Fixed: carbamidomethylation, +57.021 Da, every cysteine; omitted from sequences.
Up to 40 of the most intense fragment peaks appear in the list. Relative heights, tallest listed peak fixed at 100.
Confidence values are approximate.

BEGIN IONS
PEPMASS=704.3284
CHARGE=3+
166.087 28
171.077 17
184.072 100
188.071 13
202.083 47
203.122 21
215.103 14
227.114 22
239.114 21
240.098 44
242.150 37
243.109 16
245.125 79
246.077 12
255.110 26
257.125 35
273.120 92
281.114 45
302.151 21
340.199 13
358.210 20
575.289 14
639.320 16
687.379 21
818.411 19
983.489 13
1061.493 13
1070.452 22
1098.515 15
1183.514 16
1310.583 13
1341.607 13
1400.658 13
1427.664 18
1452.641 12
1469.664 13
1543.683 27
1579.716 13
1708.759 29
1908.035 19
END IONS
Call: GSGAIQQQNEDKSEKMVDF [99%]
Modifications: none | Error: -0.2 ppm | Share of listed intensity explained: 62% | Protein match: Phosphatidate cytidylyltransferase, mitochondrial (Y71F9B.2, Q9N4G7) | Residues: 23-41 | Protein's organism: Caenorhabditis elegans | Order not fixed by the main ion series: G1-G3, I5-Q7, N9-E10, K12-E14, K15-V17
Marked peaks:
m/z 166.09: y1
m/z 184.07: b3-H2O
m/z 202.08: b3
m/z 215.10: internal VD
m/z 242.15: internal IQ
m/z 243.11: internal QN
m/z 245.13: a4
m/z 255.11: b4-H2O
m/z 257.13: internal QQ
m/z 273.12: b4
m/z 281.11: y2
m/z 639.32: y5
m/z 983.49: y8
m/z 1098.52: y9
m/z 1341.61: y11
m/z 1452.64: y12-NH3
m/z 1469.66: y12
m/z 1579.72: y13-H2O
m/z 1708.76: y14-NH3

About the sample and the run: The material is from Caenorhabditis elegans. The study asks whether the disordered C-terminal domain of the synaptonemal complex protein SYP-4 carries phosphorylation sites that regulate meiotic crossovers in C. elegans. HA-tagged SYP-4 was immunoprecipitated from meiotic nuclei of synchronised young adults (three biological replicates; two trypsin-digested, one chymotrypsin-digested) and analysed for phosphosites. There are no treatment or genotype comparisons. Protease used: chymotrypsin.